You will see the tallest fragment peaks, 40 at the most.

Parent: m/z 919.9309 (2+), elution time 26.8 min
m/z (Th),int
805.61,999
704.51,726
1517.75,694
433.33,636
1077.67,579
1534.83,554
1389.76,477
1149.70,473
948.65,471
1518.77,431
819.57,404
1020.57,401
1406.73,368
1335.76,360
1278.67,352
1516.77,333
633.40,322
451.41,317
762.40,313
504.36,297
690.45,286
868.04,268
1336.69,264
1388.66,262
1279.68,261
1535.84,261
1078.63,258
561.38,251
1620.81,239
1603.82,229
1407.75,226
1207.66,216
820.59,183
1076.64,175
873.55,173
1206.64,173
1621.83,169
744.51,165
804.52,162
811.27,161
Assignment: [iTRAQ8plex]-QQEEEEEEERLS
Probability correct: 99%
Not ruled out: none
Modifications: an iTRAQ 8-plex tag on the N-terminus
Calculated mass: 1837.8484 Da
Precursor mass error: -0.6 ppm
Share of listed intensity explained: 60%
Cleavages seen: 9 of 11
Source protein: Chromogranin-A (Chga, P10354)
Residues: 342-353
Specificity: one end was not made by the enzyme
Residues whose order the peaks leave open: E9-R10, L11-S12
Assigned peaks:
m/z 504.36: y4
m/z 633.40: y5 +E
m/z 762.40: y6 +E
m/z 1020.57: y8 +EE
m/z 1149.70: y9 +E
m/z 1278.67: y10 +E
m/z 1406.73: y11 +Q
m/z 433.33: b1 +[iTRAQ8plex]-Q
m/z 561.38: b2 +Q
m/z 690.45: b3 +E
m/z 819.57: b4 +E
m/z 948.65: b5 +E
m/z 1077.67: b6 +E
m/z 1206.64: b7 +E
m/z 1335.76: b8 +E
m/z 1620.81: b10 +ER
m/z 811.27: b10^2+
m/z 744.51: y6-18
m/z 873.55: y7-18
m/z 1388.66: y11-18
m/z 1603.82: b10-17
m/z 820.59: b4 13C
m/z 1078.63: b6 13C
m/z 1279.68: y10 13C
m/z 1336.69: b8 13C
m/z 1407.75: y11 13C
m/z 1621.83: b10 13C

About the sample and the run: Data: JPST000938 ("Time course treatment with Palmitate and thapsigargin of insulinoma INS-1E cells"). The sample derives from Rattus rattus. Experimental condition: material: INS-1E insulinoma cells; strain: INS-1E. Digest: trypsin. MS2 spectra: CID, acquired on LTQ Orbitrap Velos. The fragment scans are low resolution (about ±0.5 m/z).